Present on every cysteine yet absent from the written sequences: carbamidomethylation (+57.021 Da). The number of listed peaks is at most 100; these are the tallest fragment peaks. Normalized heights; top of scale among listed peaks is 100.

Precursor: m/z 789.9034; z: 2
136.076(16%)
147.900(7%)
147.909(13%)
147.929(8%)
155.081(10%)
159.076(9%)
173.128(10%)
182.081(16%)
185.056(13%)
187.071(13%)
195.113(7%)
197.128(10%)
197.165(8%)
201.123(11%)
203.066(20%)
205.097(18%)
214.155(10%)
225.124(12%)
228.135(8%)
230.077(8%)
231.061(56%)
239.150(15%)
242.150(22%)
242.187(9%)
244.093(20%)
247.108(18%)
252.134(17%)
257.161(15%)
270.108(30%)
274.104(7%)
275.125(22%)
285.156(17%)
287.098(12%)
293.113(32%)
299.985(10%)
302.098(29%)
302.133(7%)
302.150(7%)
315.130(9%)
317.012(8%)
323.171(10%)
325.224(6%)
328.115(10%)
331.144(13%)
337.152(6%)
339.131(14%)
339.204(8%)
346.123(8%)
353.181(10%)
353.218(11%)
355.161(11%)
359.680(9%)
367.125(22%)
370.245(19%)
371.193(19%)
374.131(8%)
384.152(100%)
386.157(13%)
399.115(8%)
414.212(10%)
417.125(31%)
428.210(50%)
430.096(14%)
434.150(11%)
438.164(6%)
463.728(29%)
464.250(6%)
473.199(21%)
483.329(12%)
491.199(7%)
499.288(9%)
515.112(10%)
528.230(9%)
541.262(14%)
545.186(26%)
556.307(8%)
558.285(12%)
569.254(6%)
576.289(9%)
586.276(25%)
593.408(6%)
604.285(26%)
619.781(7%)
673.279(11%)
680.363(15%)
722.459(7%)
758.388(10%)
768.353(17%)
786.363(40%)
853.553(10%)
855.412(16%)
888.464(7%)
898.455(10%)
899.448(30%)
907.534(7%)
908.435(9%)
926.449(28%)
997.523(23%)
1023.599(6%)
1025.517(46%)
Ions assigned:
182.081	y1 +Y
680.363	y5
231.061	b2 +DD
302.098	b3 +A
417.125	b4 +D
545.186	b5 +Q
673.279	b6 +K
786.363	b7 +I
899.448	b8 +I
293.113	y2-H2O
399.115	b4-H2O
768.353	b7-H2O
203.066	a2
274.104	a3
315.130	int ADQ
353.181	int QLE-H2O
370.245	int QKI
371.193	int QLE
483.329	int QKII
499.288	int KQLE
136.076	immonium Y
Proposed peptides:
1) DDADQKIIKQLEY | 99%
Bonds covered: 8 of 12; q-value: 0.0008; Protein: Lupus La protein (ssb-1, O01806); Neutral mass: 1577.792 Da; Residues whose order the peaks leave open: K9-E12

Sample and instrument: organism=Caenorhabditis elegans. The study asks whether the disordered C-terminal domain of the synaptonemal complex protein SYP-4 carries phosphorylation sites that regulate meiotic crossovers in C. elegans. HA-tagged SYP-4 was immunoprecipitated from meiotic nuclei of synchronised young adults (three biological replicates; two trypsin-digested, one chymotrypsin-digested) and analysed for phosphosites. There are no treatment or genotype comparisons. Experimental condition: strain: syp-4::ha(ie29); gfp::cosa-1(meIs8); genotype: HA-tagged SYP-4, GFP-tagged COSA-1; material: meiotic nuclei from germline; time: young adult (48 hours after L1); medium: peptone-enriched nematode growth medium with E. coli OP50; treatment: bait: anti-HA antibody (SYP-4::HA); extract: anti-HA immunoprecipitation, in-gel digestion. Proteolysis was carried out with chymotrypsin.